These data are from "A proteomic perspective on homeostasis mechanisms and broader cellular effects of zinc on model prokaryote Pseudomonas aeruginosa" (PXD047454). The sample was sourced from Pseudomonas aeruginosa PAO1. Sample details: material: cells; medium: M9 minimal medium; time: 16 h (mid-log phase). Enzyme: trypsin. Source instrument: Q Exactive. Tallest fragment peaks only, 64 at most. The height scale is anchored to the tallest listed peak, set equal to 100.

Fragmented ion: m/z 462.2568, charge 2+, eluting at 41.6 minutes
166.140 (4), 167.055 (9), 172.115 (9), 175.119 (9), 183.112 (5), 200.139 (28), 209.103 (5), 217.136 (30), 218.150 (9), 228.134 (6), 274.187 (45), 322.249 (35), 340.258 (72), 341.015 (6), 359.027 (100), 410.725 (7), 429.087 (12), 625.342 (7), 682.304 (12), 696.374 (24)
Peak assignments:
mz,ion
175.119,y1 +R
274.187,y2 +V
625.342,y5 +HVD
696.374,y6 +A
228.134,b2 +NL
200.139,a2
Putative IDs: {"NLAHVDVR": "confident, 99%"}
Modified residues: none | Calculated monoisotopic mass: 922.4985 Da | Error: +0.6 ppm | Explained intensity: 27% | Bond coverage: 4 of 7 | Protein match: Large ribosomal subunit protein uL4 (rplD, Q9HWD6) | Location: 162-169 | Species: Pseudomonas aeruginosa | Neutral mass: 922.499 Da | Order taken from the database: N1-L2, H4-D6